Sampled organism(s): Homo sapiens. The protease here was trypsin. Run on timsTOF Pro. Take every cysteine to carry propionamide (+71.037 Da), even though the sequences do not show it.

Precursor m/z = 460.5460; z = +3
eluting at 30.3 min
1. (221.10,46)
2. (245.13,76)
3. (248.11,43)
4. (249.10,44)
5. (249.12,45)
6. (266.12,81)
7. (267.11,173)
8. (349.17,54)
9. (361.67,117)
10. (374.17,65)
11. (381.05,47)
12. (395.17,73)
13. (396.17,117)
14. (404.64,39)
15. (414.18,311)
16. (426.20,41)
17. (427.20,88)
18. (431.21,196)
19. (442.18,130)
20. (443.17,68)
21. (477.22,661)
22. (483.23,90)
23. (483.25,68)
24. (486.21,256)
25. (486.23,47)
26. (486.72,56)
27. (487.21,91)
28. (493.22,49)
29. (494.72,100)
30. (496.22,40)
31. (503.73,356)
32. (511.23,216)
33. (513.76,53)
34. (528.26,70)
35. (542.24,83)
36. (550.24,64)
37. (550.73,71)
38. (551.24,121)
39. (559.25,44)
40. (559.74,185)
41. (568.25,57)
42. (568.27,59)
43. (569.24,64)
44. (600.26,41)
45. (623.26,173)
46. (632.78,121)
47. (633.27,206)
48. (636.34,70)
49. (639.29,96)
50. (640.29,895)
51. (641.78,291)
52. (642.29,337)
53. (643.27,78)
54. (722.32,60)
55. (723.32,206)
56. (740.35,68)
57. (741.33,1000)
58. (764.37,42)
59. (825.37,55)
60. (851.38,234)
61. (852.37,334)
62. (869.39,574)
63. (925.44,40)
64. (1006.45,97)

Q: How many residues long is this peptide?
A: It has 10 residues.

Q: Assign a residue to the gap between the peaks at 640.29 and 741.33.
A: The spacing of 101.04 matches threonine (T), whose residue mass is 101.05.

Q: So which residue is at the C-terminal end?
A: R, that is, arginine.

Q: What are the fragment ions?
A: 245.13 is b(2)+, 266.12 is int(HQ), 267.11 is int(EH), 361.67 is b(6)-H2O++, 374.17 is b(3)+, 395.17 is int(EHQ), 396.17 is int(FEH-H2O), 414.18 is int(FEH), 426.20 is y(6)-H2O++, 477.22 is y(3)+, 483.23 is a(4)+, 493.22 is b(4)-H2O+, 494.72 is y(7)-H2O++, 496.22 is int(EHQT), 503.73 is y(7)++, 511.23 is b(4)+, 542.24 is int(FEHQ), 559.25 is y(8)-H2O++, 559.74 is y(8)-NH3++, 568.25 is y(8)++, 623.26 is y(4)-NH3+, 632.78 is y(9)-H2O++, 633.27 is y(9)-NH3++, 639.29 is b(5)+, 640.29 is y(4)+, 641.78 is y(9)++, 642.29 is y(9)++ isotope, 722.32 is b(6)-H2O+, 723.32 is b(6)-NH3+, 741.33 is y(5)+, 851.38 is y(6)-H2O+, 852.37 is y(6)-NH3+, 869.39 is y(6)+, 1006.45 is y(7)+

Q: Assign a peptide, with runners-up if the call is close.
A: PFEHQTYCQR
Estimated confidence: 0.99
Other candidates: nothing close

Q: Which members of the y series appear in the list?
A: y3, y4, y5, y6, y7, y8 and y9.